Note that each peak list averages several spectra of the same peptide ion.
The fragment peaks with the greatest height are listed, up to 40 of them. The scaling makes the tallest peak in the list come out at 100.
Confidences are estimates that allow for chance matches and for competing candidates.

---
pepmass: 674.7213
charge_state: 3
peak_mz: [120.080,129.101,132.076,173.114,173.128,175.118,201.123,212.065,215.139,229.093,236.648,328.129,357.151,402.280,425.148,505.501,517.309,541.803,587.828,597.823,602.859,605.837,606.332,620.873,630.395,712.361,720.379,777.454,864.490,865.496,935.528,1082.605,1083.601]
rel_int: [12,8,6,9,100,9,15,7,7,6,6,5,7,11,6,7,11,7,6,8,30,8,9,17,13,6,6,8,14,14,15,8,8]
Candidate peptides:
1. QIKTLNNKFASFIDKVR | 99%
PTMs: none
Formula: C92H152N26O25
Theoretical neutral mass: 2021.1422 Da
Bonds covered: 8 of 16
Residues the ladder does not order: Q1-K8, K15-V16
Marked peaks:
* 935.528 = y8+
* 865.496 = y7+ isotope
* 864.490 = y7+
* 630.395 = y5+
* 120.080 = imm(F)
* 517.309 = y4+
* 402.280 = y3+
* 175.118 = y1+
* 1083.601 = y9+ isotope
* 777.454 = y6+
* 1082.605 = y9+
* 541.803 = y9++

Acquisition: In terms of species, the sample is from Homo sapiens. How were the ions fragmented? By HCD.